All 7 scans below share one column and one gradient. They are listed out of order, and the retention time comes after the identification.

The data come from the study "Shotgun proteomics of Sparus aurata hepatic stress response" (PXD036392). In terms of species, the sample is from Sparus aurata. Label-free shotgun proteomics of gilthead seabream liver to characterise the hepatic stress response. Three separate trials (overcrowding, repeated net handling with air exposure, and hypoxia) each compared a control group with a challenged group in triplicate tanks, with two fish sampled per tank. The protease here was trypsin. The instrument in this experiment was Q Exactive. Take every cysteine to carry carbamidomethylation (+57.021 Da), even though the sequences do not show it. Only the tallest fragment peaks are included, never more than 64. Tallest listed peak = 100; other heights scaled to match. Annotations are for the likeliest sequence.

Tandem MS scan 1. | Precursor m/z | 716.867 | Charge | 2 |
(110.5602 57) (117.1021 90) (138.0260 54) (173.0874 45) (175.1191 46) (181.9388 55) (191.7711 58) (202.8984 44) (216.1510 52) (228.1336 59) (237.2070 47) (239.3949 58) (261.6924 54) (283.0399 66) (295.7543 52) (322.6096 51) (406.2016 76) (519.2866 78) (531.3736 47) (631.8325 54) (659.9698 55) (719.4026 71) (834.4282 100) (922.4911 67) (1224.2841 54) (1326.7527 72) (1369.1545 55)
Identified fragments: 175.1191 y1 +R, 406.2016 y4 +GSS, 519.2866 y5 +I, 719.4026 y7 +TV, 834.4282 y8 +D, 228.1336 b2 +VQ
Peptide call: VQEEIDTVIGSSR (0.99)
Eluted at 64.9 min

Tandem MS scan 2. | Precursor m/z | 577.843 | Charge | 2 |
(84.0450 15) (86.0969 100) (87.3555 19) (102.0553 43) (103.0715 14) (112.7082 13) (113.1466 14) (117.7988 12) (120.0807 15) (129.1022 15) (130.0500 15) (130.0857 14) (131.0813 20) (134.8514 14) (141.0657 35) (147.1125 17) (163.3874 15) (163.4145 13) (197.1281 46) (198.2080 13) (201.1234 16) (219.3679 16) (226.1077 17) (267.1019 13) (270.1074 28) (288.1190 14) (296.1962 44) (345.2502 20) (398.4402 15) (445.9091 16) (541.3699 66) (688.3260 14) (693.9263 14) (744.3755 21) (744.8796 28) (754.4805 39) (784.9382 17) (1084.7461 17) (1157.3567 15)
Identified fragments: 147.1125 y1 +K, 345.2502 y3 +VV, 541.3699 y5 +PV, 754.4805 y7 +NV, 288.1190 b3 +GTE, 129.1022 y1-H2O, 130.0857 y1-NH3, 141.0657 b2-H2O, 270.1074 b3-H2O, 131.0813 a2, 296.1962 internal VPV, 84.0450 Imm-E-H2O, 86.0969 Imm-L/I, 102.0553 Imm-E
Peptide call: GTEINVPVVVK (0.99)
Eluted at 70.9 min

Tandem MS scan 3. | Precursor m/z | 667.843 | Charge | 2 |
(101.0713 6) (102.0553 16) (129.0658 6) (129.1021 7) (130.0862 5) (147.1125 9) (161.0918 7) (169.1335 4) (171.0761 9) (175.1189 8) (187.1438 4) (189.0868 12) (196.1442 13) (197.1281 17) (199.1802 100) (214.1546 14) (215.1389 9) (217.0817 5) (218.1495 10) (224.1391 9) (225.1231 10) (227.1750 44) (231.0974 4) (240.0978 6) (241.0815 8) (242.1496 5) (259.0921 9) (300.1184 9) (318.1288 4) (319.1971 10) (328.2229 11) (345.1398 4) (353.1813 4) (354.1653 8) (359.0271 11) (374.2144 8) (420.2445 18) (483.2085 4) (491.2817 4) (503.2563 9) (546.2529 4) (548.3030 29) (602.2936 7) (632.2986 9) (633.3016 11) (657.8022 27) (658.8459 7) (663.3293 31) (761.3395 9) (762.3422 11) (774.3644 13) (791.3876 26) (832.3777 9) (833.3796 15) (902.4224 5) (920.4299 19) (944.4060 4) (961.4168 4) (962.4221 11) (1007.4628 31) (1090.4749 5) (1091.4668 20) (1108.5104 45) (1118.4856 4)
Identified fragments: 147.1125 y1 +K, 218.1495 y2 +A, 319.1971 y3 +T, 420.2445 y4 +T, 491.2817 y5 +A, 548.3030 y6 +G, 663.3293 y7 +D, 791.3876 y8 +Q, 920.4299 y9 +E, 1007.4628 y10 +S, 1108.5104 y11 +T, 227.1750 b2 +LL, 328.2229 b3 +T, 129.1021 y1-H2O, 130.0862 y1-NH3, 774.3644 y8-NH3, 902.4224 y9-H2O, 602.2936 y12-H2O++, 199.1802 a2, 129.0658 internal GA, 161.0918 internal TS-CO, 171.0761 internal TS-H2O, 187.1438 internal LT-CO, 189.0868 internal TS, 197.1281 internal LT-H2O, 215.1389 internal LT, 217.0817 internal SE, 300.1184 internal TSE-H2O, 318.1288 internal TSE, 345.1398 internal SEQ, 101.0713 Imm-Q, 102.0553 Imm-E
Peptide call: LLTSEQDGATTAK (0.99)
Likely co-fragmented peptide: QLEEAEEEAQR (2+, m/z 666.31): 175.1189 y1, 242.1496 b2, 374.2144 y3, 503.2563 y4, 632.2986 y5, 761.3395 y6, 832.3777 y7, 961.4168 y8
Eluted at 24.9 min

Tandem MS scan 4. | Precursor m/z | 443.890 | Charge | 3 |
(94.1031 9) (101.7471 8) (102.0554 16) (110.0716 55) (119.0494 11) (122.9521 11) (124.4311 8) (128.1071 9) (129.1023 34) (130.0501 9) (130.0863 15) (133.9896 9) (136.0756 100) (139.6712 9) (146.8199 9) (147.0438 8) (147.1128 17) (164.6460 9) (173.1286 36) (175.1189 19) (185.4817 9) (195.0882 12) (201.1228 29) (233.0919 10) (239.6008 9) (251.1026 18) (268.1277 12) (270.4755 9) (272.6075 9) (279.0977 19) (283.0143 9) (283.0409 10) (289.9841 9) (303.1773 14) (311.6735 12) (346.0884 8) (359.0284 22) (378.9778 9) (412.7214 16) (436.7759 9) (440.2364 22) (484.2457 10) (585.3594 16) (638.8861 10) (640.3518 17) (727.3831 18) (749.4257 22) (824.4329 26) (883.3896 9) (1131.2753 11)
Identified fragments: 175.1189 y1 +R, 303.1773 y2 +Q, 440.2364 y3 +H, 640.3518 y5 +TV, 727.3831 y6 +S, 824.4329 y7 +P, 412.7214 y7++, 279.0977 b2 +YD, 311.6735 y5-H2O++, 251.1026 a2, 173.1286 internal TV-CO, 201.1228 internal TV, 110.0716 Imm-H, 136.0756 Imm-Y
Peptide call: YDLNPSTVHQR (0.99)
Eluted at 31.3 min

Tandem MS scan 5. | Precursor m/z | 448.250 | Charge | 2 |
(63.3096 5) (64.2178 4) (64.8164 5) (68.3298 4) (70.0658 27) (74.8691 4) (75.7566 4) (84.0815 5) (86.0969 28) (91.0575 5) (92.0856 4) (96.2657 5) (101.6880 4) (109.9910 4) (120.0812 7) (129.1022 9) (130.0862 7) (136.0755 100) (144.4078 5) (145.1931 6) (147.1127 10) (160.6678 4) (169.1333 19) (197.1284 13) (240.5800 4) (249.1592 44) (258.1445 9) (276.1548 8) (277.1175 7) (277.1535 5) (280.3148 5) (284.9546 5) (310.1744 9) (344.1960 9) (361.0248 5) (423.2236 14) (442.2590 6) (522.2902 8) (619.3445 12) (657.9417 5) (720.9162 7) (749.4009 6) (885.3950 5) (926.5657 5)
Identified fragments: 147.1127 y1 +K, 276.1548 y2 +E, 423.2236 y3 +F, 522.2902 y4 +V, 619.3445 y5 +P, 310.1744 y5++, 277.1535 b2 +YL, 129.1022 y1-H2O, 130.0862 y1-NH3, 258.1445 y2-H2O, 249.1592 a2, 169.1333 internal PV-CO, 197.1284 internal PV, 277.1175 internal FE, 344.1960 internal PVF, 70.0658 Imm-P, 84.0815 Imm-K-NH3, 86.0969 Imm-L/I, 120.0812 Imm-F, 136.0755 Imm-Y
Peptide call: YLPVFEK (0.99)
Eluted at 68.9 min

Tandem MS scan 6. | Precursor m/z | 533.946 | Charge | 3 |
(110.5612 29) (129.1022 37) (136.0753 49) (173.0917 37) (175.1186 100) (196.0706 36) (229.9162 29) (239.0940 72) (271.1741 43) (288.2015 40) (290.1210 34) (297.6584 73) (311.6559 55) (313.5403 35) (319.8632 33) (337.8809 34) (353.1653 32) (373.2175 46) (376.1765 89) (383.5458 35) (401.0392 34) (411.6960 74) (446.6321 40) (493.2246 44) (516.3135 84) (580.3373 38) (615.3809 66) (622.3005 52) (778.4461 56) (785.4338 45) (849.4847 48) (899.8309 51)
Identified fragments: 175.1186 y1 +R, 288.2015 y2 +L, 516.3135 y4 +EV, 615.3809 y5 +V, 778.4461 y6 +Y, 849.4847 y7 +A, 622.3005 b5, 311.6559 b5++, 376.1765 b6++ +E, 411.6960 b7++ +A, 493.2246 b8++ +Y, 271.1741 y2-NH3, 136.0753 Imm-Y
Peptide call: AQREHEAYVEVLR (0.99)
Eluted at 33.4 min

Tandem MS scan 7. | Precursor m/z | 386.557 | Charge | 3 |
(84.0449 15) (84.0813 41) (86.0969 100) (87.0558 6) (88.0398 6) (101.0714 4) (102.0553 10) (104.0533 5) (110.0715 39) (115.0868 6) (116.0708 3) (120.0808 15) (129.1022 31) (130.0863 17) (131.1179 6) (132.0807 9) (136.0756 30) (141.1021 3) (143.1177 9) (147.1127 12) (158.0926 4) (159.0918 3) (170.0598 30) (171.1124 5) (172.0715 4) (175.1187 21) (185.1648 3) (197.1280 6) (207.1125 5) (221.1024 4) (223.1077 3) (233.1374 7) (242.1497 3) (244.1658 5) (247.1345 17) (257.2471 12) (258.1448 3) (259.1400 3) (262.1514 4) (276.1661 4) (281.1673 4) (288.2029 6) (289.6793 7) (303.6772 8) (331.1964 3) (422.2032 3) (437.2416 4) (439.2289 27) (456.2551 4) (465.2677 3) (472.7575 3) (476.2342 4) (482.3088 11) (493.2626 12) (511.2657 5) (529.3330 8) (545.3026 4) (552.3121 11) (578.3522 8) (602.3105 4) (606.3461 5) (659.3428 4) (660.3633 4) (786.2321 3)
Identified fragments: 175.1187 y1 +R, 276.1661 y2 +T, 439.2289 y3 +Y, 552.3121 y4 +I, 493.2626 b4, 247.1345 b4++, 606.3461 b5 +L, 303.6772 b5++, 158.0926 y1-NH3, 259.1400 y2-NH3, 422.2032 y3-NH3, 476.2342 b4-NH3, 465.2677 a4, 578.3522 a5, 242.1497 internal QL, 84.0449 Imm-Q-NH3, 86.0969 Imm-L/I, 101.0714 Imm-Q, 110.0715 Imm-H, 136.0756 Imm-Y
Peptide call: HRAQLIYTR (0.99)
Eluted at 21.9 min